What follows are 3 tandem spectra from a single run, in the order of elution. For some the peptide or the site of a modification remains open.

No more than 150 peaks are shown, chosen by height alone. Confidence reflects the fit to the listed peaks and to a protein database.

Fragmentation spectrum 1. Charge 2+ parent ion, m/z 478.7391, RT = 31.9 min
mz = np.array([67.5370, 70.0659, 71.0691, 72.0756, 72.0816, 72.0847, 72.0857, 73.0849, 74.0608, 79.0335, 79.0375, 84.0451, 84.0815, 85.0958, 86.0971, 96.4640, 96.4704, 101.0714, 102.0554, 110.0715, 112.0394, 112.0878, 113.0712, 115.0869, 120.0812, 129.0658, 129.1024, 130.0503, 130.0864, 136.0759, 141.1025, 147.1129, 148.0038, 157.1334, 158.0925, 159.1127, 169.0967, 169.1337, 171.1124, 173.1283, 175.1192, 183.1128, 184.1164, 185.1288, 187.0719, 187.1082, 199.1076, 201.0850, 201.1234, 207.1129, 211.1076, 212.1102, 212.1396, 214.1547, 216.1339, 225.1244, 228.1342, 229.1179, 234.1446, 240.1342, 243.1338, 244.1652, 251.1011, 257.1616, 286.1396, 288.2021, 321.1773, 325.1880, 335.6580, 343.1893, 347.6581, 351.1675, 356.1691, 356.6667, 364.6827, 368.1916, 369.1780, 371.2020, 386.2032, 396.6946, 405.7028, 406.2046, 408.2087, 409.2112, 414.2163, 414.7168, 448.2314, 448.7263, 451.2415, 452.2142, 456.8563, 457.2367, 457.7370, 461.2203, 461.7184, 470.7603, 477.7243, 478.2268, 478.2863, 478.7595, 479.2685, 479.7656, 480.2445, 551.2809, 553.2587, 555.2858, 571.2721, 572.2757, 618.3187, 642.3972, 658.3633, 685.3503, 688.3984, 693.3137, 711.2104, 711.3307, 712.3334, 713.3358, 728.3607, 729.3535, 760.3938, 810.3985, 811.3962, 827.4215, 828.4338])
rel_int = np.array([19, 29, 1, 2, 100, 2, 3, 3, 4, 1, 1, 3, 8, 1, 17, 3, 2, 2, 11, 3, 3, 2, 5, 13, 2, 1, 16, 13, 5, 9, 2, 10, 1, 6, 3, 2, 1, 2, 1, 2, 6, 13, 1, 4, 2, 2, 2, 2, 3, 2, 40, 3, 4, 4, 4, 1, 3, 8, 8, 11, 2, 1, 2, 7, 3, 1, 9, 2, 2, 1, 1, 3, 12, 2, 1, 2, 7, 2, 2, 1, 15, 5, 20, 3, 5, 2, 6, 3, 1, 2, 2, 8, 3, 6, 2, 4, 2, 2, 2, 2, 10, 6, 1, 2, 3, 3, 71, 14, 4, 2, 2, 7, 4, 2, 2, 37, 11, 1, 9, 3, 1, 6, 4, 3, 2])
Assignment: unidentified

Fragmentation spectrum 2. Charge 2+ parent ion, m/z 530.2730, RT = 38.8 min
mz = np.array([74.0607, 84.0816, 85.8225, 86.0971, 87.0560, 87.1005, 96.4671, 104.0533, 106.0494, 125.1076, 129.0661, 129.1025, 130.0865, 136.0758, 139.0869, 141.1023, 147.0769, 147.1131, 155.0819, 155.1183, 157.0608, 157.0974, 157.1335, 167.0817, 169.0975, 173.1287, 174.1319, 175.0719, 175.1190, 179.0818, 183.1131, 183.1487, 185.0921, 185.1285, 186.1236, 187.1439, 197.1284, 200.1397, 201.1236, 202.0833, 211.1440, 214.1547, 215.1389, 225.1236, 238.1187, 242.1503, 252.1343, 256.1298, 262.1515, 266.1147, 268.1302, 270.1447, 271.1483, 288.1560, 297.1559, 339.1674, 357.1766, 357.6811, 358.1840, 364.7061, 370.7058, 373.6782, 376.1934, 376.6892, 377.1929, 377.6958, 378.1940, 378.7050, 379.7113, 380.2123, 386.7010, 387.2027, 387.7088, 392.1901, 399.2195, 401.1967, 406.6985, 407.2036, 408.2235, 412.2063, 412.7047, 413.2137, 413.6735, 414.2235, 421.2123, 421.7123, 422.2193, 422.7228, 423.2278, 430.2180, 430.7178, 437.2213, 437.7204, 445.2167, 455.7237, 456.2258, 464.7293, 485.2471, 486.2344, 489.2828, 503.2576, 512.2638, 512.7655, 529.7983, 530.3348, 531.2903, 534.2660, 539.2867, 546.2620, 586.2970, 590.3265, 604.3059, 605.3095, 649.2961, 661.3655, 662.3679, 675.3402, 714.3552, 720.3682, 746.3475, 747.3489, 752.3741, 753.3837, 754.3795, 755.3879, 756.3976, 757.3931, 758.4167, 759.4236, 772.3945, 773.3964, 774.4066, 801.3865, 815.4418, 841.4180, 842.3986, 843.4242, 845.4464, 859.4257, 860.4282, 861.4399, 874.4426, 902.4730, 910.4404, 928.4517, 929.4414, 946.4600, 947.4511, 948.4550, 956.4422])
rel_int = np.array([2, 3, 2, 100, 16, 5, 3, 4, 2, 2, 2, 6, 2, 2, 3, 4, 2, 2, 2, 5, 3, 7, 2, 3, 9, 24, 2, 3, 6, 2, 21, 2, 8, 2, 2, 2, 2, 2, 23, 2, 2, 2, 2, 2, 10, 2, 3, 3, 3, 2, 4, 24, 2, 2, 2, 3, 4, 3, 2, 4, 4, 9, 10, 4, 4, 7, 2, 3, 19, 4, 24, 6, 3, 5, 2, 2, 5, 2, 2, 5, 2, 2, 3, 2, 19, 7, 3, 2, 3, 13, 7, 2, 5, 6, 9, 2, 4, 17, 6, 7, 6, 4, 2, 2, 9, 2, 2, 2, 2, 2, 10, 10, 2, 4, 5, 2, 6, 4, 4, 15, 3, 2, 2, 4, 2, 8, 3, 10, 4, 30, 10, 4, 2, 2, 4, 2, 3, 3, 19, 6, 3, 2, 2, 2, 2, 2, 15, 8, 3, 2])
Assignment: unknown

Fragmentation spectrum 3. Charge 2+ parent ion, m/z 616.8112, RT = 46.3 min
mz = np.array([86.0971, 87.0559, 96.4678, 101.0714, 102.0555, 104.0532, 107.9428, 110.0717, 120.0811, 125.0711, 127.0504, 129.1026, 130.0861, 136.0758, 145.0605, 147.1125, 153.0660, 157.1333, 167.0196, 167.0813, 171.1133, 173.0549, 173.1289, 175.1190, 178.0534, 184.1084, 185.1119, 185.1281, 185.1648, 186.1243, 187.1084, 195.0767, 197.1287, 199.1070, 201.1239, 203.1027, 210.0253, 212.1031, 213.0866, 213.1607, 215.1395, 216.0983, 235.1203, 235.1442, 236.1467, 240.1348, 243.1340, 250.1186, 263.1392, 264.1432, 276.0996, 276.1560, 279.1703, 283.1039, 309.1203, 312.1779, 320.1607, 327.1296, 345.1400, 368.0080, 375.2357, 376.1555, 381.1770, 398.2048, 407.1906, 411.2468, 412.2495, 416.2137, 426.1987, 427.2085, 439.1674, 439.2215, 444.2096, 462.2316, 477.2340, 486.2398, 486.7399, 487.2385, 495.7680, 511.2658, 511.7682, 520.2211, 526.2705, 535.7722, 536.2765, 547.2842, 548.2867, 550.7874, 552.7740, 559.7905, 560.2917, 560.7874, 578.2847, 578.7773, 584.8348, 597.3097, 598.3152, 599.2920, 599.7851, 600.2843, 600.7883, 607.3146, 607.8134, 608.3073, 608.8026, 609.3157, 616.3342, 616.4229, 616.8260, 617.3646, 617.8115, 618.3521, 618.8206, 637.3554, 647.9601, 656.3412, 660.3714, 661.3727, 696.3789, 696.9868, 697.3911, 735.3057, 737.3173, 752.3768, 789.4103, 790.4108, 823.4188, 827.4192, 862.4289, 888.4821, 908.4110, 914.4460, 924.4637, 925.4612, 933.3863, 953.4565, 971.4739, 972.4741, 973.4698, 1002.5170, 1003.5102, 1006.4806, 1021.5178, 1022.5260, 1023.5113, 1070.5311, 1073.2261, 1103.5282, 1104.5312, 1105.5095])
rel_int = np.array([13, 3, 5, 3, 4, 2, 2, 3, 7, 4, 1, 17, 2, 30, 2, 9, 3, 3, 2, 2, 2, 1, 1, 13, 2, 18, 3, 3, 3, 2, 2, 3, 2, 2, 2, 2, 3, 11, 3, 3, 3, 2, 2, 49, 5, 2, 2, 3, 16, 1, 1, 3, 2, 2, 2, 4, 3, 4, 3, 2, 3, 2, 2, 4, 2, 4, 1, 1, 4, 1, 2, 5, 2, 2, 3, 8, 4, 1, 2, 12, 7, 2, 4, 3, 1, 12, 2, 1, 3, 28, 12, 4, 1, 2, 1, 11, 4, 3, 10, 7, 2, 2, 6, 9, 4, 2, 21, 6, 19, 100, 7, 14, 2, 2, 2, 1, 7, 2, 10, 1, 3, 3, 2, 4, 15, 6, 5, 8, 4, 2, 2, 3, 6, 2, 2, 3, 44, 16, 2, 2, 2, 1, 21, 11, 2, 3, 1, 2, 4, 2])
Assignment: NPPTADVVYEK (confidence 0.99)
Modifications: none; Precursor error: -0.5 ppm; Share of listed intensity explained: 26%; Bonds covered: 9 of 10; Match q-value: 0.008; Protein's organism: Pristionchus pacificus
Assignments: 87.0559 a1, 102.0555 Imm-E, 129.1026 y1-H2O, 130.0861 y1-NH3, 136.0758 Imm-Y, 147.1125 y1, 184.1084 a2, 185.1119 a2 iso1, 195.0767 b2-NH3, 212.1031 b2, 276.1560 y2, 439.2215 y3, 477.2340 int. DVVY, 511.2658 y9 2+, 511.7682 y9 2+ iso1, 550.7874 y10-H2O 2+, 559.7905 y10 2+, 560.2917 y10 2+ iso1, 607.8134 prec-H2O 2+, 637.3554 y5, 752.3768 y6, 823.4188 y7, 924.4637 y8, 925.4612 y8 iso1, 1021.5178 y9, 1022.5260 y9 iso1

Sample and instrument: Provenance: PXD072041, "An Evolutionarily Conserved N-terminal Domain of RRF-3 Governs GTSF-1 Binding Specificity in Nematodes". The study's record names Caenorhabditis briggsae and Pristionchus pacificus. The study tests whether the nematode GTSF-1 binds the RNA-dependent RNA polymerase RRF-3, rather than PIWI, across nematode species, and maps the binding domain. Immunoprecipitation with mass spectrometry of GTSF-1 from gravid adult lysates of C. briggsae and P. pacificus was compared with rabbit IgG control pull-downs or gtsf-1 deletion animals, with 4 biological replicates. The sample: material: whole animals (gravid adults); genotype: wild type; treatment: IgG control (rabbit IgG); time: adult; extract: immunoprecipitation. Proteolysis: trypsin. Instrument = Q Exactive Plus; fragmentation = HCD.